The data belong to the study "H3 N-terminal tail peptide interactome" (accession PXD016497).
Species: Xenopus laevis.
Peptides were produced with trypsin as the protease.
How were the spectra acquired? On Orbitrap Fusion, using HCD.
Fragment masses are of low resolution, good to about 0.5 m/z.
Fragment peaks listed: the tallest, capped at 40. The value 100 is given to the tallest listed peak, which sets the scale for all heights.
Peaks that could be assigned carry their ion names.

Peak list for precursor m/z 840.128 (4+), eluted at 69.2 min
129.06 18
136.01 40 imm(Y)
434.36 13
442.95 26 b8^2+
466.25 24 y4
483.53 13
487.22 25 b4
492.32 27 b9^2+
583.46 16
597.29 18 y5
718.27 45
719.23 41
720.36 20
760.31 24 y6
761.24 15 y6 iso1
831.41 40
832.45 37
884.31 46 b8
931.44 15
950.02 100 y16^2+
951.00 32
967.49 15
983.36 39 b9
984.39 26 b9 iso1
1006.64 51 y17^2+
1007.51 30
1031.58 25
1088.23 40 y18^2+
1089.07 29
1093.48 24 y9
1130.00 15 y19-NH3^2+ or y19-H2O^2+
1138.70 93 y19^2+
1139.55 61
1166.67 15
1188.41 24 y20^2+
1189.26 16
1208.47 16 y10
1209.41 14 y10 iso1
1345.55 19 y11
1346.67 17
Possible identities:
1) SFHDPNGEVVTYISEAHEHDGYLYMGSFR (confidence 0.90)
PTMs: none; Share of listed intensity explained: 59%; Backbone bonds with an ion: 13 of 28; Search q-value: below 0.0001; Observed mass: 3356.483 Da; Order not shown by the fragments: S1-D4, P5-E8, S14-E18, G21-L23, G26-R29